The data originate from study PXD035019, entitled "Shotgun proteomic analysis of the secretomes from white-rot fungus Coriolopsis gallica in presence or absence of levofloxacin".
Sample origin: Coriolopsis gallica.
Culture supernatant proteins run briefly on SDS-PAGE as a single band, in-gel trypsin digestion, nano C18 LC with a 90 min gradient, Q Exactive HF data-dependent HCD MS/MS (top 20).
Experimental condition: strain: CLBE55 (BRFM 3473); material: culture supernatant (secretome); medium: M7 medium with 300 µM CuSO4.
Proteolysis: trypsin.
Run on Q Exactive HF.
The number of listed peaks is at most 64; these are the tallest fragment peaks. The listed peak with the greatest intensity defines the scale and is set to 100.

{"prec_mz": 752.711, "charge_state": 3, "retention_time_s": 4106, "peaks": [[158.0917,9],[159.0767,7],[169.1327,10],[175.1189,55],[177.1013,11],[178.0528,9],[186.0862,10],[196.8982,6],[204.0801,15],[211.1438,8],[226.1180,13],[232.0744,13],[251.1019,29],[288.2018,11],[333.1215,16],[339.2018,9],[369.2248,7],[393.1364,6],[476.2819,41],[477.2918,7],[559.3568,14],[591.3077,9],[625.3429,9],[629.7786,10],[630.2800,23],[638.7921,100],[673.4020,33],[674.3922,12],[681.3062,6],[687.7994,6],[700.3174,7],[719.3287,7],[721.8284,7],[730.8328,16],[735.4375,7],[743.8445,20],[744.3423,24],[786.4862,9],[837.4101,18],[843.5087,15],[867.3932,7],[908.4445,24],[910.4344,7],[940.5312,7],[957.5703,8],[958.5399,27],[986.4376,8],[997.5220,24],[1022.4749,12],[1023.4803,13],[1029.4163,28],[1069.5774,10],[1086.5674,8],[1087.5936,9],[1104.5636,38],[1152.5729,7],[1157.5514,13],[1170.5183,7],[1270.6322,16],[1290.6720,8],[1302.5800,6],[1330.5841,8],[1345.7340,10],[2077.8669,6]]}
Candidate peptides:
1) ANPNHANFVGFEN[Deamidated]GINSAILR (40%)
2) ANPNHAN[Deamidated]FVGFENGINSAILR (25%)
3) ANPN[Deamidated]HANFVGFENGINSAILR (20%)
These differ only in where the modification sits.
From protein: laccase (lcc1, Q9P8G4); Neutral mass: 2255.111 Da
Peak labels for the leading candidate: a2 158.0917, y1 175.1189, b2 186.0862, y2 288.2018, y5 559.3568, y6 673.4020, int(PNHANF) 681.3062, b7 719.3287, y7 786.4862, y8 843.5087, y9-H2O 940.5312, y9 958.5399, b10 1022.4749, b10 13C 1023.4803, y10-H2O 1069.5774, y10 1087.5936